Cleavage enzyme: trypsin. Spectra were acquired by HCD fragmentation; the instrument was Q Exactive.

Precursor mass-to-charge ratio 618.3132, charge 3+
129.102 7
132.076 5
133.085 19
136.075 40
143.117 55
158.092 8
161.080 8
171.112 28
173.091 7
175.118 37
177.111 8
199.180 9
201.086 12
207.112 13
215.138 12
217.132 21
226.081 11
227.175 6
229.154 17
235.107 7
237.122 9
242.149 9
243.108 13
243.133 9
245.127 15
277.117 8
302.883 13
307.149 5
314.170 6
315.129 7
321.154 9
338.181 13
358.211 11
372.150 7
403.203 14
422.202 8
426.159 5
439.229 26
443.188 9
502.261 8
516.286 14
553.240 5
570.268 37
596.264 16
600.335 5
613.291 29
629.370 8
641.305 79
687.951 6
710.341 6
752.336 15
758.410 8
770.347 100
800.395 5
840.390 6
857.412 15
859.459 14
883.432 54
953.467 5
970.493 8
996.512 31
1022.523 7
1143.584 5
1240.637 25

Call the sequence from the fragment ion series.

Precursor neutral mass is 1851.918 Da (m/z 618.3132, charge state 3+).

y ions: C-terminus first, starting mass water plus a proton (19.018):
y1 175.118: +156.100 = R
y2 338.181: +163.063 = Y
y3 439.229: +101.048 = T
y4 570.268: +131.039 = M
y5 641.305: +71.037 = A
y6 770.347: +129.042 = E
y7 883.432: +113.085 = L/I
y8 996.512: +113.080 = L/I
y9 1143.584: +147.072 = F
y10 1240.637: +97.053 = P
MH+ minus the last y ion: 612.29 = a gap of unknown composition

For the b series, read from the N-terminus and start from a proton (1.007):
b2 171.112: +170.105 = a gap that could be A + V, or G + L/I
b3 242.149: +71.037 = A
b ion 613.291: +371.142 = a gap of unknown composition
b ion 710.341: +97.050 = P
b ion 857.412: +147.071 = F
b ion 970.493: +113.081 = L/I

These singly charged ions give only part of the sequence: [170.105 Da]A[371.142 Da]PFLLEAMTYR. L = Leu or Ile.

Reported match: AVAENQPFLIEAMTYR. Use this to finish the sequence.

170.105 = AV (calculated 170.106)
371.142 = ENQ (calculated 371.144)
Peptide mass: 1851.919 Da (calculated).

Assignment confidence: confident
Fragment annotation:
  136.075 immonium Y
  143.117 a2
  158.092 y1-NH3
  161.080 y2-NH3++
  171.112 b2
  173.091 int AE-CO
  175.118 y1
  199.180 int LI-CO
  201.086 int AE
  215.138 int IE-CO
  217.132 int PF-CO
  227.175 int LI
  242.149 b3
  243.108 int NQ
  243.133 int IE
  245.127 int PF
  314.170 int IEA
  315.129 int AEN
  321.154 y5++
  338.181 y2
  358.211 int PFL
  372.150 int ENQ
  422.202 y3-NH3
  439.229 y3
  443.188 int AENQ
  553.240 y4-NH3
  570.268 y4
  596.264 b6-NH3
  600.335 int PFLIE
  613.291 b6
  641.305 y5
  710.341 b7
  752.336 y6-H2O
  770.347 y6
  840.390 b8-NH3
  857.412 b8
  883.432 y7
  953.467 b9-NH3
  970.493 b9
  996.512 y8
  1143.584 y9
  1240.637 y10